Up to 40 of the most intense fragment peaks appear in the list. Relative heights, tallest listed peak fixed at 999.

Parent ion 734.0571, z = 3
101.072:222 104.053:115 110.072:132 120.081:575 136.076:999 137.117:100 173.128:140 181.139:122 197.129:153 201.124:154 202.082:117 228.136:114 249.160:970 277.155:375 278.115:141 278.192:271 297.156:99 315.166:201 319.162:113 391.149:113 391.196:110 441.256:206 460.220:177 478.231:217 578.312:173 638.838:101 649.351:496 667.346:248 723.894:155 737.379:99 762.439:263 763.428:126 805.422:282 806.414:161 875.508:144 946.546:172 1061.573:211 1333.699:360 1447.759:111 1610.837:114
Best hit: IYNSIYIGSQDALIAHYPR[Label:13C(6)] - 0.99
Modified residues: a heavy SILAC label on R19
Formula: C95[13C]6H152N26O29
Share of listed intensity explained: 79%
Bond coverage: 16 of 18
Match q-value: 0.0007
Order not shown by the fragments: I1-Y2, S9-Q10
Interpreted peaks: 101.072 imm. Q | 110.072 imm. H | 136.076 imm. Y | 173.128 internal SI-CO | 181.139 y(1) | 201.124 internal SI | 202.082 internal NS | 249.160 a(2) | 277.155 b(2) | 278.115 internal YN | 278.192 y(2) | 297.156 internal NSI-H2O | 315.166 internal NSI | 391.196 b(3) | 441.256 y(3) | 460.220 b(4)-H2O | 478.231 b(4) | 578.312 y(4) | 638.838 y(11)²⁺ | 649.351 y(5) | 667.346 y(12)²⁺ | 723.894 y(13)²⁺ | 762.439 y(6) | 805.422 y(14)²⁺ | 875.508 y(7) | 946.546 y(8) | 1061.573 y(9) | 1333.699 y(12)

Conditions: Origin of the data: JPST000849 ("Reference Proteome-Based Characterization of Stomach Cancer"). The sample is from Homo sapiens. Sample details: strain: SNU-1; material: cells; health: stomach cancer; fraction: fraction 7. Proteins were digested with trypsin. Setup: Q Exactive, HCD.